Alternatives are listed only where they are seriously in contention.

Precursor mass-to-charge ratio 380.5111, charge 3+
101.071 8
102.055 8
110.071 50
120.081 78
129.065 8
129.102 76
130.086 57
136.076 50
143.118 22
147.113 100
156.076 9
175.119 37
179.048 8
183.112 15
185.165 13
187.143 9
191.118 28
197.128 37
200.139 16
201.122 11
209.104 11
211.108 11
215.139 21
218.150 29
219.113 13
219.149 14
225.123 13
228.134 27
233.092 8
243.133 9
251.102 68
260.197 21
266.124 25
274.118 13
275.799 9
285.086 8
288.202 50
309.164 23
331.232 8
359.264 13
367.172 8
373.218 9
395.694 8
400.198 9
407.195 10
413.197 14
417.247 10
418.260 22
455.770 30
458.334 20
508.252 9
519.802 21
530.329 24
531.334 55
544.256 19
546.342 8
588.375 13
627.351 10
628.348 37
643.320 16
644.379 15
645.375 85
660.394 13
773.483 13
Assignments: 147.11 (y1) | 407.20 (y3) | 544.26 (y4) | 643.32 (y5) | 395.69 (y6^2+) | 367.17 (b6^2+) | 129.10 (y1-18) | 130.09 (y1-17) | 251.10 (a2) | 102.06 (imm. E) | 110.07 (imm. H) | 120.08 (imm. F) | 136.08 (imm. Y)
Peptide candidates:
#1 DYAFVHMEK 99%
Modifications: none
Elemental formula: C52H74N12O15S
Precursor error: -0.2 ppm
Explained intensity: 36%
Backbone bonds with an ion: 5 of 8
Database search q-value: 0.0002
From protein: RNA-binding protein 14 (RBM14, Q96PK6)
Position in protein: 113-121
Observed mass: 1138.511 Da

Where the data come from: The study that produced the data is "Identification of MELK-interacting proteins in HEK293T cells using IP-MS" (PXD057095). The sample was sourced from Homo sapiens. Recorded for this sample: strain: HEK293T; material: cell lysate; extract: anti-FLAG immunoprecipitate, 3×FLAG peptide eluate; time: 48 h after transfection. Enzymatic digestion was performed using trypsin. Instrument: Q Exactive HF, HCD.